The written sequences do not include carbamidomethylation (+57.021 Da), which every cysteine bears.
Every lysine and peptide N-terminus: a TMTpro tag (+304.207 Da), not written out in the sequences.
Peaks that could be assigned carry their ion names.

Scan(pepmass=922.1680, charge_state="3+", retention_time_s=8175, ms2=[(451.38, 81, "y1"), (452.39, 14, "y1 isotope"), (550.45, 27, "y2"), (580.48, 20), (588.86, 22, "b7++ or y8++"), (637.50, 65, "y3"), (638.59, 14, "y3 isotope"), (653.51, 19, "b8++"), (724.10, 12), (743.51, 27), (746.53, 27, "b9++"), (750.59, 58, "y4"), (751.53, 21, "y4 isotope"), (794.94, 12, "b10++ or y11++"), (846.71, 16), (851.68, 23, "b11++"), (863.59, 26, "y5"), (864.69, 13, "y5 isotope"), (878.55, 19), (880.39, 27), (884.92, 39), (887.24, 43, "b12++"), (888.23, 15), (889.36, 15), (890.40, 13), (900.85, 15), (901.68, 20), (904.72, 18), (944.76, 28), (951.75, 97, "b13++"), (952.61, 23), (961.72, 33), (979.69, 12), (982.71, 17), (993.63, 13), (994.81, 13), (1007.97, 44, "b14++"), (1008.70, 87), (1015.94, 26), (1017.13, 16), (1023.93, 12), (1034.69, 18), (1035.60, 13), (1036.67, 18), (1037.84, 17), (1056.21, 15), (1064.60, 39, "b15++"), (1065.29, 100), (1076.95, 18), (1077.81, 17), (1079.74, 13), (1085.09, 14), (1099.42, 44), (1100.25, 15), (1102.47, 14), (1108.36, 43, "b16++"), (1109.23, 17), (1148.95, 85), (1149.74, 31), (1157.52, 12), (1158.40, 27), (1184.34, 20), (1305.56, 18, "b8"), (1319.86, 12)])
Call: RNQDNEDEWPLAEILSVK (99%)
Modified residues: only the fixed ones | Chemical formula: C109[13C]14H196N28[15N]4O39 | Intensity explained: 40% | From protein: Histone acetyltransferase KAT5 (KAT5, Q92993) | Protein positions: 18-35

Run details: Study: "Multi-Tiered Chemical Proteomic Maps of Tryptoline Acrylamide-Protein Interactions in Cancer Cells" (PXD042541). The specimen is from Homo sapiens. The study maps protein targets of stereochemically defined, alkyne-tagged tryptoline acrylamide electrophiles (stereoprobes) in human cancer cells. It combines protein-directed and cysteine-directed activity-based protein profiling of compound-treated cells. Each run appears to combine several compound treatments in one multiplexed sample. The sample: strain: Ramos; material: cells. For digestion, trypsin was used. How were the ions fragmented? By CID. Fragment m/z values are accurate only to about 0.5.